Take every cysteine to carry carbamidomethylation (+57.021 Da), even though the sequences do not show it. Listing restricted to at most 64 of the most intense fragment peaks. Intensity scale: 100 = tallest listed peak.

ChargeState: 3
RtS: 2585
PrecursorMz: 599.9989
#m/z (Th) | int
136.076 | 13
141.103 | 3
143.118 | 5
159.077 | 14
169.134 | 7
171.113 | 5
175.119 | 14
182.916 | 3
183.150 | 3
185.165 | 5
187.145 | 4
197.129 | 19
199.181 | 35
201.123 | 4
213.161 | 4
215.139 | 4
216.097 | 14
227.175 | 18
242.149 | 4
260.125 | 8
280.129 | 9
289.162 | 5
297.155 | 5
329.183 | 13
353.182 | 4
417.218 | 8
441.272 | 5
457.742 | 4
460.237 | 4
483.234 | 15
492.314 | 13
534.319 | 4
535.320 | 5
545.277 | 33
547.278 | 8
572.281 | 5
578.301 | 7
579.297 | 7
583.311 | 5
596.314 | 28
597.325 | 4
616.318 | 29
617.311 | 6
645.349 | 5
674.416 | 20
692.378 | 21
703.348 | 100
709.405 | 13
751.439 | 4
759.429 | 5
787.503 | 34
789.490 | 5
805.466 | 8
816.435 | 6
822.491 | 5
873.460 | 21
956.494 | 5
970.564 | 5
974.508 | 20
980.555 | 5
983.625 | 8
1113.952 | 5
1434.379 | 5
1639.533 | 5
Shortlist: {"(+42.01)-QKWLLLTGISAQQNR": "probable, 90%"}
Formula: C80H132N24O23
Theoretical neutral mass: 1796.9897 Da
Precursor mass error: -8.2 ppm
Explained intensity: 36%
Bond coverage: 9 of 14
Source protein: Clathrin heavy chain 1 (CLTC, Q00610)
Neutral mass: 1796.975 Da
Interpreted peaks: 175.119 y1, 289.162 y2, 329.183 internal-GISA, 417.218 y3, 545.277 y4, 616.318 y5, 703.348 y6, 805.466 y14-H2O++, 816.435 y7, 873.460 y8, 956.494 y9-H2O, 974.508 y9

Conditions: Sample source (organism): Homo sapiens. Conditions of this sample: run type: fraction series; strain: MHCC97H; material: cells; health: hepatocellular carcinoma; method: Q Exactive, data-dependent LC-MS/MS; fraction: fraction 20. Fragmentation technique: HCD.